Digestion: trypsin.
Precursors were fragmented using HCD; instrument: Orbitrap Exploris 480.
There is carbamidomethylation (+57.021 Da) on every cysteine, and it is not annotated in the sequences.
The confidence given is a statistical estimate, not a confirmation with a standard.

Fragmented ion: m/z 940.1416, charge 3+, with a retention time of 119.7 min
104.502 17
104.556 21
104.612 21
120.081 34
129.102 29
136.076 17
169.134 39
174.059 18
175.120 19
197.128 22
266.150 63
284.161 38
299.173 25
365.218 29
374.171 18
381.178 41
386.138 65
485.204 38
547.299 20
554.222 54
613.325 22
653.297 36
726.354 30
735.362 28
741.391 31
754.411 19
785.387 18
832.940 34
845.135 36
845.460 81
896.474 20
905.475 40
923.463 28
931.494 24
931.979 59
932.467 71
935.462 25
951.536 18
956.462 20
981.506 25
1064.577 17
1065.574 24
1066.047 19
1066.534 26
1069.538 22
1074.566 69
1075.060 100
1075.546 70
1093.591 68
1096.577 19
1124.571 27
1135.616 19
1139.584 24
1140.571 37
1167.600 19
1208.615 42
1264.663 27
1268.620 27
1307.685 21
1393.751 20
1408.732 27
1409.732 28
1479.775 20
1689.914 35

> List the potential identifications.
(ac)-MDPVSVWGNTPLATVDPEIHDLIEK (almost certain, 99%)

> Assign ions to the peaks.
129.102,y1-H2O+
174.059,b1+
266.150,internal PVS-H2O
284.161,internal PVS
386.138,b3+
485.204,b4+
547.299,y9++
554.222,b5-H2O+
653.297,b6-H2O+
754.411,y6+
845.460,y15++
981.506,y18++
1066.047,y19-NH3++
1074.566,y19++
1075.060,y19++ isotope
1093.591,y9+
1167.600,y21++
1208.615,y10+
1307.685,y11+
1408.732,y12+
1409.732,y12+ isotope
1479.775,y13+
1689.914,y15+

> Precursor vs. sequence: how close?
Against the calculated m/z of 940.1371, the error is +4.8 ppm.

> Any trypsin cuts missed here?
No missed cleavages.

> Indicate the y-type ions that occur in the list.
y6, y9, y10, y11, y12, y13, y15, y18, y19 and y21.

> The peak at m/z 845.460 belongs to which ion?
The annotation at m/z 845.460 is y15++, which stands for the last 15 residues (PLATVDPEIHDLIEK), charge 2+.